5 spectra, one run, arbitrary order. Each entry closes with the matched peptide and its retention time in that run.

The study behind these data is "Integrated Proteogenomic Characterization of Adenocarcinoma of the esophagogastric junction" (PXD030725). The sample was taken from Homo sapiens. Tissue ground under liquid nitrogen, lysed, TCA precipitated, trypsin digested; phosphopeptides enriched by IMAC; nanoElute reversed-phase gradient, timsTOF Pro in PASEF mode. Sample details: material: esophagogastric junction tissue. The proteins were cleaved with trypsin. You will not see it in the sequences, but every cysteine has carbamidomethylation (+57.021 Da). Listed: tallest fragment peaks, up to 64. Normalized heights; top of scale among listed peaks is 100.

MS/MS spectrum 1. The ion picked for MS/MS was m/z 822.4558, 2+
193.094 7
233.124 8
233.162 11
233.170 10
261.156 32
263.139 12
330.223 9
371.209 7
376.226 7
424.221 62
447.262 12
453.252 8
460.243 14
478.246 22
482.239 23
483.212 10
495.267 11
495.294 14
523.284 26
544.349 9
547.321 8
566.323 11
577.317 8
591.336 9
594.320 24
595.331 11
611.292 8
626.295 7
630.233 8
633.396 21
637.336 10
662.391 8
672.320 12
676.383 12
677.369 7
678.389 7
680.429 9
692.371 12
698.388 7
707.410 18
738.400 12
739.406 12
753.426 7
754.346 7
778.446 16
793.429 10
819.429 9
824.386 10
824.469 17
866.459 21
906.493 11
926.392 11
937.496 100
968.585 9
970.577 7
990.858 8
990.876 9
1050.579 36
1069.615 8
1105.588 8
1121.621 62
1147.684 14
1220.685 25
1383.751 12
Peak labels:
ion	m/z
y4	478.246
y5	591.336
y6	738.400
y7	866.459
y8	937.496
y9	1050.579
y10	1121.621
y11	1220.685
y12	1383.751
y12^2	692.371
b2	261.156
b3	424.221
b4	523.284
b5	594.320
b6	707.410
b7	778.446
b8	906.493
y4-H2O	460.243
a2	233.162
a4	495.294
internal YV	263.139
Interpretation: FIYVAIAQFIETTK
Assignment confidence: 99%
Eluted at 83.7 min

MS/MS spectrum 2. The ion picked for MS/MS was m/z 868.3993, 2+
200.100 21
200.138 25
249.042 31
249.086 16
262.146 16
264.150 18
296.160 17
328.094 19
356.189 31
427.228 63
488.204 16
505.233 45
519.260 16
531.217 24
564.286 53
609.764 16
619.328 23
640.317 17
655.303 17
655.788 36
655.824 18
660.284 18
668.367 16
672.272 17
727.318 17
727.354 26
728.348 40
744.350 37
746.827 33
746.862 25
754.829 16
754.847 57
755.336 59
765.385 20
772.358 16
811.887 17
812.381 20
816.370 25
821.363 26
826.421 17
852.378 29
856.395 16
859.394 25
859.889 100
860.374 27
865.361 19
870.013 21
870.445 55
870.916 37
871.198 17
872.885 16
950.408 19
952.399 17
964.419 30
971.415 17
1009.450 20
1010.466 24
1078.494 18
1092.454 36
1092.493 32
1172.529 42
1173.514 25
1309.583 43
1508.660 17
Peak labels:
ion	m/z
y2	262.146
y4	505.233
y6	765.385
y8	1009.450
y9	1172.529
y10	1309.583
y10^2	655.303
y12	1508.660
y12^2	754.847
b3	356.189
b4	427.228
b5	564.286
b6	727.354
b7	856.395
b8	971.415
y4-NH3	488.204
b13-H2O^2	772.358
a2	200.138
precursor-H2O^2	859.394
precursor-NH3^2	859.889
Interpretation: NLQAHYEDFLQDSR
Assignment confidence: 99%
Eluted at 42.7 min

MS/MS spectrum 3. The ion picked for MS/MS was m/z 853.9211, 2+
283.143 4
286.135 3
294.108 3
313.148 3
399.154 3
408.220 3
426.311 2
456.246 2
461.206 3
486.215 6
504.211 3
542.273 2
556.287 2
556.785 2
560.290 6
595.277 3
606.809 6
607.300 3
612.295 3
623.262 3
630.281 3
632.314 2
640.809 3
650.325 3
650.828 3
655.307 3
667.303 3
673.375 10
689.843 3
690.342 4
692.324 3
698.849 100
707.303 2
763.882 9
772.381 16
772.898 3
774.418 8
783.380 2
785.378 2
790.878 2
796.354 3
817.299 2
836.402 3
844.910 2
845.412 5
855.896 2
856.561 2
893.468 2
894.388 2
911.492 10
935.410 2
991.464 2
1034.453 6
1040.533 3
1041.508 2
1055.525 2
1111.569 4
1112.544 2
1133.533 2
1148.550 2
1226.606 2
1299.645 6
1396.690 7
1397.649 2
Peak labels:
ion	m/z
y4	560.290
y5	673.375
y6	774.418
y7	911.492
y7^2	456.246
y8	1040.533
y9	1111.569
y9^2	556.287
y10^2	606.809
y11	1299.645
y11^2	650.325
y12	1396.690
y12^2	698.849
y13^2	772.381
b6	667.303
b7	796.354
b9	1034.453
y7-H2O	893.468
y12-H2O^2	689.843
y12-NH3^2	690.342
y13-NH3^2	763.882
a2	283.143
precursor-H2O^2	844.910
precursor-NH3^2	845.412
y9^2 iso1	556.785
y11^2 iso1	650.828
Interpretation: YFPSTAEHTLQWAR
Assignment confidence: 99%
Eluted at 44.6 min

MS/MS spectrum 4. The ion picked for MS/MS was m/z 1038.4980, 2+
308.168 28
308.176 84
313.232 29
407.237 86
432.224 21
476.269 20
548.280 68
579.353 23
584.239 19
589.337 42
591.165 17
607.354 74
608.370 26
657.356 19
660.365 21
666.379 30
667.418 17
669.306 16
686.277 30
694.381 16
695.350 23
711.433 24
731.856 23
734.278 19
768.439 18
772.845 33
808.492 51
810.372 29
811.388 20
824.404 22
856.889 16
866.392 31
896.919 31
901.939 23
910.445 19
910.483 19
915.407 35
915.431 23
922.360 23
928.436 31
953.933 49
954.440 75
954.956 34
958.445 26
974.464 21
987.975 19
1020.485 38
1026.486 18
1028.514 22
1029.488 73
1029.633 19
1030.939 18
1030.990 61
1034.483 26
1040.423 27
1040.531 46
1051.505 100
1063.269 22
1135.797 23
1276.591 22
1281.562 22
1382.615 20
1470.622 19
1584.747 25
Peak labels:
ion	m/z
y4	548.280
y5	695.350
y7	954.440
y8	1051.505
y10	1281.562
y11	1382.615
b3	308.168
b4	407.237
b6	607.354
b7	694.381
b9	910.445
y8-NH3	1034.483
b5-H2O	476.269
b6-H2O	589.337
precursor-H2O^2	1029.488
Interpretation: GLHVSLSTDDPMQFHYTK
Assignment confidence: 99%
Eluted at 47.3 min

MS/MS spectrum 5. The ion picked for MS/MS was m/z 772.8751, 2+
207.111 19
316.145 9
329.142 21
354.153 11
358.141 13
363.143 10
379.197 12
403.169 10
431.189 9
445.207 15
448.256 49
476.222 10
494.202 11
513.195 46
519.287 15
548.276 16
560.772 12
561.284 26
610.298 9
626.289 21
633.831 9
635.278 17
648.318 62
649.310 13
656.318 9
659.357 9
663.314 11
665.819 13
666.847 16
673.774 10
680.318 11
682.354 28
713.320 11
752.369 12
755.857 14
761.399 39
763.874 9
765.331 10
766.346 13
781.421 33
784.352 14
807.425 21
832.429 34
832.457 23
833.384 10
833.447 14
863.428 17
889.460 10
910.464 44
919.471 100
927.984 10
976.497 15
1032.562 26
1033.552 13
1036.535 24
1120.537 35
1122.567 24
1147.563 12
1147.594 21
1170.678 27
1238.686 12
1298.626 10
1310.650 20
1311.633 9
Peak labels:
ion	m/z
y5	561.284
y6	648.318
y7	761.399
y8	832.429
y9	919.471
y10	1032.562
y11	1147.594
y12	1310.650
b4	513.195
b5	626.289
b6	713.320
b7	784.352
y3-NH3	316.145
b7-H2O	766.346
a2	207.111
precursor-H2O^2	763.874
Interpretation: SFYDLSAISLDGEK
Assignment confidence: 99%
Eluted at 66.9 min